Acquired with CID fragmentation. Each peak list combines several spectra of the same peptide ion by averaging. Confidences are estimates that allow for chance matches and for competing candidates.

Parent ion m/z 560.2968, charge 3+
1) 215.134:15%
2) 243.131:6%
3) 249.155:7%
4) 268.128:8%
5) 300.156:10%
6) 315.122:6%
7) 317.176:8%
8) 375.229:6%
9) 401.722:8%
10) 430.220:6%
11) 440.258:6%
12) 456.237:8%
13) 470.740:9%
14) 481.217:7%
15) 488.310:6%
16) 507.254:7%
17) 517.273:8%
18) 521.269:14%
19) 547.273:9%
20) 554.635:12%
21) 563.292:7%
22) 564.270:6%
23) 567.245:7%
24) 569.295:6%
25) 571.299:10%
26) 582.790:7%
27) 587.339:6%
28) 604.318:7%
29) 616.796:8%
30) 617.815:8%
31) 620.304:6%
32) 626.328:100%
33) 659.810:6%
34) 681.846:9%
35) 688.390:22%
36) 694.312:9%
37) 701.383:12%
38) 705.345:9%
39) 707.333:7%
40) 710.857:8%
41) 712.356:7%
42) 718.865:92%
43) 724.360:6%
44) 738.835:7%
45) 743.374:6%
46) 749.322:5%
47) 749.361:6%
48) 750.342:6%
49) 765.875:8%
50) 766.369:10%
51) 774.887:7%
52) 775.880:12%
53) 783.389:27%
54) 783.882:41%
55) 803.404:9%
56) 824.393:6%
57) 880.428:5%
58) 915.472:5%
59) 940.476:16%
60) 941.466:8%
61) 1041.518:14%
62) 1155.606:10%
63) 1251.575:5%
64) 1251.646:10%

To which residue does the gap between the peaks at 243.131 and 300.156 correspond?
The residue matching the gap of 57.025 is glycine (G), residue mass 57.021.

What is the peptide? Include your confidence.
- LEGQPLTHDEALLSR (prob. 99%)

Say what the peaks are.
a2 = 215.134; b2 = 243.131; b3 = 300.156; EGQ internal = 315.122; y3 = 375.229; b8-NH3²⁺ = 430.220; y8²⁺ = 470.740; y4 = 488.310; b5-H2O = 507.254; y9²⁺ = 521.269; PLTHD internal = 564.270; y10-NH3²⁺ = 569.295; y11-NH3²⁺ = 617.815; y11²⁺ = 626.328; y12-NH3²⁺ = 681.846; y6 = 688.390; y13²⁺ = 718.865; y14-NH3²⁺ = 774.887; y14²⁺ = 783.389; y14²⁺ 13C = 783.882; y7 = 803.404; y8 = 940.476; y8 13C = 941.466; y9 = 1041.518; y11 = 1251.646

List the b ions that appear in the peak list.
b2 and b3.

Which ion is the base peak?
The signal at m/z 626.328 is annotated y11²⁺: the last 11 residues (PLTHDEALLSR), charge 2+.